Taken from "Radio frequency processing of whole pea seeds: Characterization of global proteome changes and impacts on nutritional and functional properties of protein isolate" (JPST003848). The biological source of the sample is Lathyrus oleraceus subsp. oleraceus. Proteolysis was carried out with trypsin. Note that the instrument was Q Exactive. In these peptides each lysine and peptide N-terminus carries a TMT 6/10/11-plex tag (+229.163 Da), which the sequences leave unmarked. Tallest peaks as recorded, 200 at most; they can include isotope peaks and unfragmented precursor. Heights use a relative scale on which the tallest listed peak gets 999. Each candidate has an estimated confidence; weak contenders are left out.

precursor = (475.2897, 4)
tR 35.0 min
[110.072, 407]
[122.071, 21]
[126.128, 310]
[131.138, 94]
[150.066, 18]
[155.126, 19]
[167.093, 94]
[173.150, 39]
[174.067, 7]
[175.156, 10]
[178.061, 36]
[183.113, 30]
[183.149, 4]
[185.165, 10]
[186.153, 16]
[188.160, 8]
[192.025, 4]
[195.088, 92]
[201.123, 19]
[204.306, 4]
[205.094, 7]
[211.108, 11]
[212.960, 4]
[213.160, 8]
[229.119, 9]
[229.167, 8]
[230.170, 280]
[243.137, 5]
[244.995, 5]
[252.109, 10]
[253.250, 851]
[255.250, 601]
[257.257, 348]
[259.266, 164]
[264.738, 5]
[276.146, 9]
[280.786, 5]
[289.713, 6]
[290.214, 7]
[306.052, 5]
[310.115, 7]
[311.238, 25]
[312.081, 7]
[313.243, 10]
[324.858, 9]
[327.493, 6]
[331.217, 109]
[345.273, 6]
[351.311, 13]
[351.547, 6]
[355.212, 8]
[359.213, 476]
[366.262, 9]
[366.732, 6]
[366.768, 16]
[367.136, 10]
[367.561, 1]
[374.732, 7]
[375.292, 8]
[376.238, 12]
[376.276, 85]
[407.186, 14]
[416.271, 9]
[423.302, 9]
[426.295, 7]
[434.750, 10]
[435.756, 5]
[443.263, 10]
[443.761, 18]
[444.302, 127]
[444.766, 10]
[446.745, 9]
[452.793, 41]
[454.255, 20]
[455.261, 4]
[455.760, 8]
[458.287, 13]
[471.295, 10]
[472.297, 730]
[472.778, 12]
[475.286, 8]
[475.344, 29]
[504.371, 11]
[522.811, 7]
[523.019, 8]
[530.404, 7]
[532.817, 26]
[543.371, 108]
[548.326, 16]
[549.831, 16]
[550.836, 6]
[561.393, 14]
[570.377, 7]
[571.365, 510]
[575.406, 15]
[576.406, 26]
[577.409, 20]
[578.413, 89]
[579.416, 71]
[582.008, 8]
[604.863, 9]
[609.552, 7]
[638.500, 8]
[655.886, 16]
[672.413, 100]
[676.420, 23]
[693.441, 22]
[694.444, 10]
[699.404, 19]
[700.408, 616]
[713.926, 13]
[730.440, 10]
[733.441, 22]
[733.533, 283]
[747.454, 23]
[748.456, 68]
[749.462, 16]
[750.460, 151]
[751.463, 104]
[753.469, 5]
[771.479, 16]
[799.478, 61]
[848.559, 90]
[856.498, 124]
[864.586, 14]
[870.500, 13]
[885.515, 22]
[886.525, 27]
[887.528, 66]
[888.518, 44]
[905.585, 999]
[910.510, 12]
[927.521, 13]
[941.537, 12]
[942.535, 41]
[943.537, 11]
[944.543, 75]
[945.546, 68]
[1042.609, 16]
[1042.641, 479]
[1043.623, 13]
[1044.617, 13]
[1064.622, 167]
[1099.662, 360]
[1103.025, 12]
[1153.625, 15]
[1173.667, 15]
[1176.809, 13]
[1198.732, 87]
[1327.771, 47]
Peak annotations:
376.276,y1 +K
733.533,y2 +K
848.559,y3 +D
905.585,y4 +G
1042.641,y5 +H
1099.662,y6 +G
1198.732,y7 +V
1327.771,y8 +E
443.263,y8+++
713.926,y9++ +V
359.213,b1 +E
472.297,b2 +L
571.365,b3 +V
700.408,b4 +E
799.478,b5 +V
856.498,b6 +G
416.271,y3-NH3++
331.217,a1
444.302,a2
543.371,a3
672.413,a4
771.479,a5
475.286,precursor++++
167.093,GH-CO internal
185.165,LV-CO internal
195.088,GH internal
201.123,VE-CO internal
211.108,VE-H2O internal
213.160,LV internal
229.119,VE internal
252.109,GHG internal
310.115,HGD internal
367.136,GHGD internal
110.072,Imm-H
230.170,whole tag
126.128,reporter
131.138,reporter
Candidate sequences:
#1 ELVEVGHGDKK	secure, 99%
Mass error: +2.9 ppm
Share of listed intensity explained: 62%
Cleavages seen: 10 of 10
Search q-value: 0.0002
Neutral mass: 1897.130 Da